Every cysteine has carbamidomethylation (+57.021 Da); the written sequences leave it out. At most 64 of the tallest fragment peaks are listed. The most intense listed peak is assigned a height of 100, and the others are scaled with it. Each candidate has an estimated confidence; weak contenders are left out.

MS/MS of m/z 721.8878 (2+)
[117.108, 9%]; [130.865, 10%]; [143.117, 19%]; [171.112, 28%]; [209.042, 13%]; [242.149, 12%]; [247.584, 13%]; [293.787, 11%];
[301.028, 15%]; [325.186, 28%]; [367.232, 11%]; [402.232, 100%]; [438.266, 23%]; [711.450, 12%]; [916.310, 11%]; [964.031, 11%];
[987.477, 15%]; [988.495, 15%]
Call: GLATILEEVDPGTK (confidence 60%); or another sequence or form (confidence 40%)
Peak identities: 402.23 [y4] | 171.11 [b2] | 242.15 [b3] | 325.19 [b4-H2O] | 438.27 [b5-H2O] | 143.12 [a2]

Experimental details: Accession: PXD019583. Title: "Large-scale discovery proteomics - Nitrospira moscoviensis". The sample was prepared from Nitrospira moscoviensis. Sample conditions: run type: fraction series; strain: M-1; genome: NZ_CP011801.1; material: cells; medium: NOB mineral salts medium with nitrite; setting: membrane bioreactor, steady state; extract: soluble protein fraction, high pH reversed-phase fractionated; fraction: high pH fraction 3. The proteins had been digested by trypsin. Measurements were performed with Q Exactive as the instrument.